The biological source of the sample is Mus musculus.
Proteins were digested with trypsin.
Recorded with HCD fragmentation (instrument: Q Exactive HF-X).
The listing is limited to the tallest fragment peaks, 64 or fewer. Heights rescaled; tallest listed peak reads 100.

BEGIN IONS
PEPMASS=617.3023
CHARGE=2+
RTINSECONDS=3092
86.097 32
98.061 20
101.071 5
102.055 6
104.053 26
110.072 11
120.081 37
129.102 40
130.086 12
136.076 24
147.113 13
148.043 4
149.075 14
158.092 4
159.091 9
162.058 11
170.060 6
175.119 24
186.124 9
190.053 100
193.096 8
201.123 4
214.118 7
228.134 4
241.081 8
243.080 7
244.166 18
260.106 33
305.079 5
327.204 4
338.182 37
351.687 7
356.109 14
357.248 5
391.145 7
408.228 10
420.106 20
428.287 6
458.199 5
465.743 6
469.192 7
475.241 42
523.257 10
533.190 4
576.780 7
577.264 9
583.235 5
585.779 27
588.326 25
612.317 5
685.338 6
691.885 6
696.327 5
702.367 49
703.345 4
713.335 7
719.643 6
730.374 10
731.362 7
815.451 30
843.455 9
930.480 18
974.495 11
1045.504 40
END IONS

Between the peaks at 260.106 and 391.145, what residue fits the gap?
The two peaks differ by 131.039; this matches methionine (M), residue mass 131.040.

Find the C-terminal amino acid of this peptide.
It is lysine (K).

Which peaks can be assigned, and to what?
  147.113 y1+
  244.166 y2+
  357.248 y3+
  730.374 y7+
  843.455 y8+
  974.495 y9+
  260.106 b2+
  391.145 b3+
  129.102 y1-H2O+
  130.086 y1-NH3+
  243.080 b2-NH3+
  86.097 imm L/I
  101.071 imm Q
  104.053 imm M

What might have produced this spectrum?
MQMINGSDLPK 99%

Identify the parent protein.
Protein LTV1 homolog (Ltv1, Q6NSQ7), residues 397 to 407.

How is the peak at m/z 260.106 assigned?
The ion at m/z 260.106 is b2+, corresponding to the first 2 residues (MQ), charge 1+.

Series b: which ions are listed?
b2 and b3.